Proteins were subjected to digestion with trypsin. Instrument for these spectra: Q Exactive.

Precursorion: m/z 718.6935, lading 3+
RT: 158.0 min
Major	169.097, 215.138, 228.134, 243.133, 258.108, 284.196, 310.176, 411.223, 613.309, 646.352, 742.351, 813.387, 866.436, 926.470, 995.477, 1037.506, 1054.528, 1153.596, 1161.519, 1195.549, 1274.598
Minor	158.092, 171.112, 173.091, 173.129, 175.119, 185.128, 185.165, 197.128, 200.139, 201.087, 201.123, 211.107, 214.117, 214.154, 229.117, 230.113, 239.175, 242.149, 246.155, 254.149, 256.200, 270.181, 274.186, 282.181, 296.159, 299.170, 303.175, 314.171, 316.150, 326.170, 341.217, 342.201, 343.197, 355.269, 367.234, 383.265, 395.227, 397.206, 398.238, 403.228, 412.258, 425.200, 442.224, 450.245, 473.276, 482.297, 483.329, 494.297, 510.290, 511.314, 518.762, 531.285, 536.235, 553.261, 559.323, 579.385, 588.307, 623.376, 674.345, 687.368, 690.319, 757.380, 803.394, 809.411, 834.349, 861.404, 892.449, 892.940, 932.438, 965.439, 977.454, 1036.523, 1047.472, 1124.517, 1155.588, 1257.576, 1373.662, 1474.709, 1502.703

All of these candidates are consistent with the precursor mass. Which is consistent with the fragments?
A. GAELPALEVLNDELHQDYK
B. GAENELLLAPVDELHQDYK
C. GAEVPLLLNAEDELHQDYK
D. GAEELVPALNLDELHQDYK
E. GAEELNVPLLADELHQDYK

A
b and y ions that find a matching peak: 13 for A, 8 for B, 9 for C, 9 for D and 8 for E.

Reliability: 99%
Assignments: 230.113 (a3) | 258.108 (b3) | 310.176 (y2) | 425.200 (y3) | 536.235 (y4-NH3) | 553.261 (y4) | 690.319 (y5) | 803.394 (y6) | 892.449 (y15++) | 932.438 (y7) | 995.477 (b18-H2O++) | 1047.472 (y8) | 1161.519 (y9) | 1257.576 (y10-NH3) | 1274.598 (y10) | 1373.662 (y11) | 1502.703 (y12)